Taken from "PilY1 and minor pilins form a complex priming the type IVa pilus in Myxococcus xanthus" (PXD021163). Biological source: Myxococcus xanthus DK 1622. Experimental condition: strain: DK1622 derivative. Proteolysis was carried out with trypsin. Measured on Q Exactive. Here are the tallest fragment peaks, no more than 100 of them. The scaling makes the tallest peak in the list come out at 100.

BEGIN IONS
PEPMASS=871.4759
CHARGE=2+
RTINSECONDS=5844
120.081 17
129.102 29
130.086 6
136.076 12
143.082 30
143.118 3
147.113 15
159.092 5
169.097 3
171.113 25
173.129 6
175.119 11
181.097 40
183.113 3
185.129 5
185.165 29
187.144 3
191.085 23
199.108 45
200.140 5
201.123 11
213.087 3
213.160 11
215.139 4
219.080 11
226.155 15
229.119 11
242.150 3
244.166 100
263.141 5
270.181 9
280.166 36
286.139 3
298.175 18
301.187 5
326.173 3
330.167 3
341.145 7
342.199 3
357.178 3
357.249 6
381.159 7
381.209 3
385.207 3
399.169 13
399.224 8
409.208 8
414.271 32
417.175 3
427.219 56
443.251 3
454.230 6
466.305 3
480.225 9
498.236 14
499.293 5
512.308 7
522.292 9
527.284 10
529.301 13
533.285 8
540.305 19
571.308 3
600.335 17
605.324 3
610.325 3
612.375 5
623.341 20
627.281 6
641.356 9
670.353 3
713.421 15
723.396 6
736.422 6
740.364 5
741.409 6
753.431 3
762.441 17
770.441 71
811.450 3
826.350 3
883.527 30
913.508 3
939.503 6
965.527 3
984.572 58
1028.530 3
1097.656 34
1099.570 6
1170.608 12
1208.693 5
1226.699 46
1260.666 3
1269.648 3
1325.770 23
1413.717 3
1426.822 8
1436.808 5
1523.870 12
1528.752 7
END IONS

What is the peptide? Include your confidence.
SMPTVELTLGLADGLPK
ID confidence: almost certain, 99%

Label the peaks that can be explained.
129.10 (y1-H2O), 130.09 (y1-NH3), 143.12 (internal-LG-CO), 147.11 (y1), 171.11 (internal-LG), 173.13 (internal-TV-CO), 181.10 (internal-PT-H2O), 183.11 (internal-TV-H2O), 185.13 (internal-LA), 187.14 (internal-LT-CO), 191.09 (a2), 199.11 (internal-PT), 201.12 (internal-TV), 215.14 (internal-LT), 219.08 (b2), 226.16 (y2-H2O), 229.12 (internal-VE), 242.15 (internal-GLA), 244.17 (y2), 280.17 (internal-PTV-H2O), 286.14 (internal-DGL), 298.18 (internal-PTV), 330.17 (internal-TVE), 357.18 (internal-GLAD), 357.25 (y3), 399.17 (b4-H2O), 414.27 (y4), 427.22 (internal-PTVE), 443.25 (internal-TVEL), 498.24 (b5-H2O), 529.30 (y5), 540.31 (internal-PTVEL), 600.34 (y6), 627.28 (b6-H2O), 713.42 (y7), 740.36 (b7-H2O), 753.43 (y15-H2O++), 762.44 (y15++), 770.44 (y8), 883.53 (y9), 984.57 (y10), 1097.66 (y11), 1208.69 (y12-H2O), 1226.70 (y12), 1325.77 (y13), 1426.82 (y14), 1523.87 (y15)